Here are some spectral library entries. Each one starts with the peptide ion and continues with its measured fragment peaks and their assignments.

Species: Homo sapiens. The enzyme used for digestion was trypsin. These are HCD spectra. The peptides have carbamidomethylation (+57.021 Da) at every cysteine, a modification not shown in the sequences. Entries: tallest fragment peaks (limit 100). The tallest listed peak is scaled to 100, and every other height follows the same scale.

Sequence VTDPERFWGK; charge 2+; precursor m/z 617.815
101.071 16
102.055 27 E immonium
102.165 5
104.053 6
110.071 29
116.016 5
120.081 42 F immonium
128.107 18
129.066 10
129.102 75 y1-H2O
130.050 8
130.086 29 y1-NH3
133.043 15
136.076 48
143.081 5
147.076 13
147.113 39 y1
155.081 7
159.091 10 W immonium
166.052 16
169.097 5
171.076 6
173.092 7
173.128 56 a2
175.071 6
175.089 5
183.113 22 b2-H2O
185.093 5 int DP-CO
185.164 5
186.124 9 y2-H2O
187.072 6
187.108 6 y2-NH3
187.144 5
189.087 6 int TD-CO
197.128 5
201.123 38 b2
204.134 22 y2
213.086 7 int DP
215.103 5
215.138 7
217.082 7 int TD
226.119 7
226.155 8
227.101 6 int PE
229.118 6
240.134 6
242.149 5
244.166 10
251.150 5
258.145 9
262.085 5
276.064 9
283.141 6
284.161 5
298.138 14 b3-H2O
307.144 5
314.172 6
344.142 5
390.211 5 y3
451.728 7 y7-NH3++
460.242 100 y7++
482.236 15
502.242 6
517.758 22 y8++
536.645 6
559.281 8 y9-H2O++
568.279 31 y9++
568.951 9
608.809 9 p-H2O++
609.309 10 p-H2O++ iso1
611.312 12
611.648 8
611.984 8
612.328 5
684.858 6
693.380 8 y5
698.337 8 b6
712.419 5
716.348 7 int PERFW
718.352 5
755.936 10
773.370 8 int PERFWG
791.377 18
804.462 19
804.954 9
840.413 5
845.413 10 b7
867.390 5
896.417 6
897.429 10
901.463 6 y7-H2O
919.477 87 y7
1003.479 10
1008.505 5
1017.478 6 y8-NH3
1031.478 11
1034.505 39 y8
1035.496 11
1088.490 9
1135.554 15 y9
Posterior probability: 99%

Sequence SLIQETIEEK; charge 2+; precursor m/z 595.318
101.071 6 Q immonium
102.055 14 E immonium
104.053 5
110.071 21
120.081 9
129.066 3
129.102 13 y1-H2O
130.086 7 y1-NH3
131.118 6
132.102 11
136.076 16
147.113 13 y1
157.133 3
159.112 10
173.128 80 a2
183.113 4 b2-H2O
185.165 3
187.108 4
199.181 4
201.123 100 b2
203.139 6
213.087 3
215.139 4 int TI
217.081 4
225.098 2
225.123 3 int IE-H2O
229.118 33
230.113 4 int QE-CO
239.095 3
240.134 3
242.150 14 int IQ
243.134 3 int IE
244.092 3
253.093 5
258.108 5 int QE
258.144 7 y2-H2O
259.092 3 int EE
261.090 5
269.185 3
276.155 12 y2
285.010 3
287.008 4
299.061 4
299.138 4
301.058 3
312.156 3
314.207 5 b3
319.139 18
330.166 9
344.182 3 int ETI
352.163 3
355.070 8
356.069 5
357.067 14
371.192 3 int IQE
387.187 10 y3-H2O
405.197 11 y3
427.218 3
429.238 4
429.713 9 y7-H2O++
434.167 13
437.203 3
441.173 3
451.227 3
454.226 3
455.215 6
472.235 4
473.223 3 int ETIE
495.257 4 y8++
515.223 3
518.285 7 y4
528.204 3
533.235 16
583.269 3
584.255 3
609.261 5
619.329 19 y5
627.272 3
632.303 18
710.307 8
728.318 6
730.356 7 y6-H2O
745.386 9
748.371 37 y6
752.388 3
780.380 4
841.357 6
858.419 9 y7-H2O
859.402 30 y7-NH3
861.438 3
862.475 4
876.429 40 y7
943.446 3
954.468 3
961.461 24
971.483 3
988.402 6
989.512 31 y8
1072.493 4
1090.501 6
Posterior probability: 99%

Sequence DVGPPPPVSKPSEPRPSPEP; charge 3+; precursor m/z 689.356
104.053 3
116.071 33 y1
120.081 4
123.989 3
126.055 10
127.087 47 int GP-CO
129.102 15
130.086 3
136.076 3
142.086 3
147.113 5
155.081 44 int GP
157.133 3
167.080 3
167.117 3 int PP-CO
169.098 3
169.134 3
187.108 71 a2
195.113 9 int PP
201.123 4
210.025 37
212.022 11
212.041 5
215.102 21 b2
216.135 4 int SK
226.155 3 int KP
227.104 3 y2-H2O
233.128 7
247.111 7
252.134 11 int GPP
260.197 3
268.013 3
270.009 2
272.124 7 b3
276.101 8
282.144 9 int PSP
285.038 7
287.036 6
349.186 4 int GPPP
369.177 5 b4
378.114 3
391.235 3 int PPPV
394.212 3
411.198 3
411.260 3
412.260 8
509.308 7 int PPVSK
528.275 3
534.283 4
542.242 3
546.771 4 y10++
560.628 7
566.633 11
589.148 4
590.143 3
591.142 6
598.984 18 y17+++
606.361 6 int PPPVSK
607.264 3
627.973 6
628.308 12
628.604 7
654.350 3
664.345 4 y6-H2O
682.339 3
743.389 12 y14-H2O++
752.394 15 y14++
768.818 3
779.404 17 y7
787.412 23
791.914 17 y15-H2O++
800.919 73 y15++
812.335 10
812.853 3
840.440 15 y16-H2O++
849.445 100 y16++
868.948 7
870.416 3
892.932 3
893.845 5
897.971 15 y17++
898.469 18 y17++ iso1
899.448 3
916.454 5
917.465 6 y18-H2O++
918.462 8
919.485 5
926.481 35 y18++
942.386 3
975.996 6 b19++
977.470 3 y9-H2O
1092.529 23 y10
1151.511 3
1167.531 2
1168.542 8
1220.619 3 y11
1307.666 3 y12
1503.770 7 y14
1600.825 7 y15
1697.875 3 y16
Posterior probability: 99%

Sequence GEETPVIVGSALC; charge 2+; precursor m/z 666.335
101.071 11
102.055 14 E immonium
104.053 12
110.071 24
115.087 4
116.017 4
120.081 31
129.066 5
129.102 22
130.050 4
130.086 9
133.043 18 C(cam) immonium
136.076 25
141.066 7
143.117 8
147.113 15
159.077 14 a2
159.092 6
159.113 4
162.022 15
166.087 6
169.133 13
171.113 7
173.129 4
179.048 100 y1
183.113 6
185.092 5
185.166 5
187.071 31 b2
187.108 4
187.144 14
197.128 27
198.087 17 int GSA-H2O
200.140 4
201.123 11
203.103 7
213.087 9
214.156 5
215.138 10
216.098 26 int GSA
217.082 13
226.119 5 int VGS-H2O
229.118 10
229.156 5
231.096 8
240.135 5
244.130 4 int VGS
244.166 4
245.077 6
252.109 7
277.117 4
292.132 45 y2
297.156 6
298.177 5 int TPV
301.187 17
310.212 24 int PVI
311.173 4
315.167 6 int VGSA
316.114 9 b3
329.181 34 int GSAL
337.187 4
341.219 5
353.183 4
357.186 4
358.163 6
363.171 5 y3
381.215 4
399.151 6 b4-H2O
400.255 12
409.282 7 int PVIV
410.239 10
417.161 15 b4
428.250 15
471.209 5
507.220 12 y5
525.305 4
538.257 8
559.207 4
595.264 9 b6-H2O
606.289 25 y6
613.288 7 b6
615.848 7
616.351 8
624.370 6
625.332 5
649.330 5
661.326 7
698.364 4
706.277 5
708.356 6 b7-H2O
719.362 4
726.367 11 b7
737.453 5
753.409 4
807.426 5 b8-H2O
825.436 9 b8
837.313 4
966.350 9
967.367 5
1022.514 5 b11-H2O
Posterior probability: 90%

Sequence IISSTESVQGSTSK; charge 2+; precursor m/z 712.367
101.071 5 Q immonium
104.802 5
110.071 6
115.087 7
129.102 23 y1-H2O
130.086 8 y1-NH3
132.773 5
136.076 7
147.112 9 y1
154.175 6
169.097 7
183.112 5
199.180 99 a2
199.198 8
200.258 4
207.876 5
210.025 5
227.174 43 b2
234.145 11 y2
258.109 5
279.098 5
279.132 7
314.206 8 b3
335.193 6 y3
417.731 5
473.926 5
479.244 17 y5
524.250 11
538.182 8
552.441 5
563.156 5
607.300 13 y6
663.314 50
672.329 8
679.827 6
694.331 10
766.836 7
793.406 24 y8
794.391 6
860.811 6
922.437 18 y9
1023.501 23 y10
1047.486 6
1110.512 16 y11
1179.532 10 y12-H2O
1197.549 100 y12
Posterior probability: 99%